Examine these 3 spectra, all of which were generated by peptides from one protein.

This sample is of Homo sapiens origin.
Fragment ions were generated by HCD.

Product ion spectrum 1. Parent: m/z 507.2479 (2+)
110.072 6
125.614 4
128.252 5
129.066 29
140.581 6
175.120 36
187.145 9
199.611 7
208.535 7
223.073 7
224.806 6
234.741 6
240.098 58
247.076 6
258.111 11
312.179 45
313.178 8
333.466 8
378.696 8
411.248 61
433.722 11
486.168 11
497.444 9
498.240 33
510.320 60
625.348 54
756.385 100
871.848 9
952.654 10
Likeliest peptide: EQMDVVHR (very high, 99%)
Fragment assignments: 110.072 imm. H; 175.120 y1; 240.098 b2-H2O; 247.076 int. MD; 258.111 b2; 312.179 y2; 313.178 y5 2+; 378.696 y6 2+; 411.248 y3; 433.722 y7-H2O 2+; 486.168 b4-H2O; 498.240 precursor-H2O 2+; 510.320 y4; 625.348 y5; 756.385 y6

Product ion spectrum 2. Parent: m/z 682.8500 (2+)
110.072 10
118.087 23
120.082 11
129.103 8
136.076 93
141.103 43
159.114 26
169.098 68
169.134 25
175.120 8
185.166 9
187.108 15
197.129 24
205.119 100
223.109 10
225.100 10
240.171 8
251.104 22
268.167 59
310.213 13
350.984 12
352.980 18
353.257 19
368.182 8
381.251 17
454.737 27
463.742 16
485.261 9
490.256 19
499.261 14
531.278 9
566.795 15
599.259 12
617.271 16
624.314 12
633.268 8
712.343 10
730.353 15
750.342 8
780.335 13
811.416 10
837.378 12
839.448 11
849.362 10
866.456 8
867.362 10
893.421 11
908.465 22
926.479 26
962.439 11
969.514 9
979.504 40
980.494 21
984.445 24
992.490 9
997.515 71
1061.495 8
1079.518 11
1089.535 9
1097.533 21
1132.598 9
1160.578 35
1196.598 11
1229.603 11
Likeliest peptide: APVIFSHSSAYSV (very high, 99%)
Fragment assignments: 110.072 imm. H; 118.087 y1; 120.082 imm. F; 136.076 imm. Y; 141.103 a2; 169.098 b2; 169.134 int. PV-CO; 187.108 y2-H2O; 197.129 int. PV; 205.119 y2; 223.109 int. YS-CO; 225.100 int. SH; 240.171 a3; 251.104 int. YS; 268.167 b3; 310.213 int. PVI; 353.257 a4; 368.182 y3; 381.251 b4; 454.737 b9-H2O 2+; 463.742 b9 2+; 490.256 b10-H2O 2+; 499.261 b10 2+; 624.314 b12 2+; 750.342 y7; 837.378 y8; 839.448 b8; 908.465 b9-H2O; 926.479 b9; 969.514 a10; 979.504 b10-H2O; 984.445 y9; 997.515 b10; 1079.518 y10-H2O; 1097.533 y10; 1160.578 b11; 1196.598 y11; 1229.603 b12-H2O

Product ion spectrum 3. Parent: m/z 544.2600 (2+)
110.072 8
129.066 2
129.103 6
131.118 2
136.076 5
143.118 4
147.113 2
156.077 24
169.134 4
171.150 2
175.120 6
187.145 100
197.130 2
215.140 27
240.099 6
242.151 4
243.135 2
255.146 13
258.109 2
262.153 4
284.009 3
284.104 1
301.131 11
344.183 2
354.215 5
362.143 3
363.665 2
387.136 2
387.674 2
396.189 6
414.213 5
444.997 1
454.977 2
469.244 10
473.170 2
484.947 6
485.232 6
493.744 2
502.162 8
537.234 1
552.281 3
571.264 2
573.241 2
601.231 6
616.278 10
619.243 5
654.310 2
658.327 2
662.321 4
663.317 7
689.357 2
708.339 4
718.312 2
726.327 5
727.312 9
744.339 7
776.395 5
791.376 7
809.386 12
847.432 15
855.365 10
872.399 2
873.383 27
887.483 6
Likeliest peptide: TLEQM[Oxidation]DVVH (very high, 99%)
Fragment assignments: 110.072 imm. H; 156.077 y1; 187.145 a2; 197.130 b2-H2O; 215.140 b2; 240.099 int. EQ-H2O; 243.135 int. LE; 255.146 y2; 258.109 int. EQ; 344.183 b3; 354.215 y3; 362.143 int. M[Oxidation]DV; 363.665 y6-H2O 2+; 469.244 y4; 552.281 y5-CH4SO; 616.278 y5; 726.327 y6-H2O; 727.312 y6-NH3; 744.339 y6; 809.386 y7-CH4SO; 855.365 y7-H2O; 873.383 y7

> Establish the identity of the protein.
Dipeptidase 1 (DPEP1, P16444).

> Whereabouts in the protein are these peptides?
TLEQMDVVH (98-106), EQMDVVHR (100-107), APVIFSHSSAYSV (229-241).

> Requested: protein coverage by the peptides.
23 of 411 amino acid residues (6%).